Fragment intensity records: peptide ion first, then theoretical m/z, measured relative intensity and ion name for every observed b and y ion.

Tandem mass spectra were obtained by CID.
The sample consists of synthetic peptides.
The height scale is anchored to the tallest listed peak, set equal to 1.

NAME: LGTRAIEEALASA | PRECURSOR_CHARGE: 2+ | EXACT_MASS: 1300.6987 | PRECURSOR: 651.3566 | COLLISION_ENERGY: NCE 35
# MZ,Relative,annotation
248.124,0.05,y3
361.208,0.03,y4
428.262,0.01,b4
432.245,0.03,y5
471.256,0.18,b9²⁺
499.299,0.04,b5
527.798,0.44,b10²⁺
561.288,0.04,y6
563.317,0.93,b11²⁺
566.304,0.02,y11²⁺
594.815,0.03,y12²⁺
606.833,1.00,b12²⁺
612.383,0.08,b6
690.330,0.03,y7
741.425,0.08,b7
870.468,0.08,b8
941.505,0.23,b9
1054.589,0.31,b10
1125.626,0.18,b11

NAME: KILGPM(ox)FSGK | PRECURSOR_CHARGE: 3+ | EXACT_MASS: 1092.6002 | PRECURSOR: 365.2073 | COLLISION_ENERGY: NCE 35
# MZ,Relative,annotation
147.113,0.04,y1
204.134,0.05,y2
206.650,0.02,b4²⁺
219.621,0.07,y4²⁺
242.186,0.11,b2
255.176,0.14,b5²⁺
291.166,0.18,y3
293.139,0.02,y5²⁺
328.694,0.88,b6²⁺
341.665,0.40,y6²⁺
355.270,0.45,b3
370.176,0.37,y7²⁺
402.228,0.10,b7²⁺
412.292,0.24,b4
426.718,0.45,y8²⁺
438.235,1.00,y4
445.744,0.07,b8²⁺
474.255,0.06,b9²⁺
483.260,0.11,y9²⁺
509.345,0.05,b5
585.270,0.13,y5
656.380,0.05,b6

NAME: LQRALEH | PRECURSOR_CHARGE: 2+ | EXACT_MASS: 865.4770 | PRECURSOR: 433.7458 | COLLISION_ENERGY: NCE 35
# MZ,Relative,annotation
156.077,0.48,y1
235.148,0.01,b4²⁺
242.150,0.03,b2
285.119,0.07,y2
356.211,0.22,b6²⁺
377.204,0.10,y6²⁺
398.251,0.09,b3
469.241,0.08,y4
582.372,0.24,b5
625.342,0.10,y5
711.415,1.00,b6
753.400,0.02,y6

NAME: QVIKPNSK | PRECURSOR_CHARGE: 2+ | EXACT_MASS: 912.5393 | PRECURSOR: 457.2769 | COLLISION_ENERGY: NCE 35
# MZ,Relative,annotation
228.134,0.14,b2
341.218,0.07,b3
343.713,0.14,y6²⁺
384.224,0.21,b7²⁺
393.248,0.21,y7²⁺
445.241,0.43,y4
573.336,0.21,y5
686.420,1.00,y6
767.441,0.29,b7
785.488,0.57,y7

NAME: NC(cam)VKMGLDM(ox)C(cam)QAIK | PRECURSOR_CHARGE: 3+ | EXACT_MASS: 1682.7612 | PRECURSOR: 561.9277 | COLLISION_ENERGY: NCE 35
# MZ,Relative,annotation
230.150,0.03,y4²⁺
260.197,0.12,y2
310.165,0.01,y5²⁺
317.146,0.01,b5²⁺
331.234,0.06,y3
345.657,0.02,b6²⁺
374.149,0.03,b3
383.683,0.06,y6²⁺
402.199,0.04,b7²⁺
441.196,0.17,y7²⁺
459.293,0.11,y4
497.738,0.09,y8²⁺
502.244,0.10,b4
526.249,0.12,y9²⁺
533.230,0.13,b9²⁺
591.769,0.09,y10²⁺
613.245,0.04,b10²⁺
619.323,0.14,y5
633.285,0.04,b5
655.817,0.02,y11²⁺
677.275,0.05,b11²⁺
690.306,0.08,b6
705.351,0.04,y12²⁺
712.793,1.00,b12²⁺
766.359,0.12,y6
769.335,0.18,b13²⁺
785.366,0.09,y13²⁺
803.390,0.06,b7
881.386,0.15,y7
918.417,0.03,b8
994.470,0.01,y8
1051.491,0.02,y9

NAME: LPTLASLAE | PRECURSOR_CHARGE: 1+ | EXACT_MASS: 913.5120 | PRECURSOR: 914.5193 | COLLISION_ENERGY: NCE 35
# MZ,Relative,annotation
312.192,0.09,b3
425.276,0.09,b4
490.251,0.03,y5
496.313,0.36,b5
583.345,0.45,b6
603.335,0.08,y6
696.429,1.00,b7
704.383,0.14,y7
767.466,0.95,b8
801.435,0.08,y8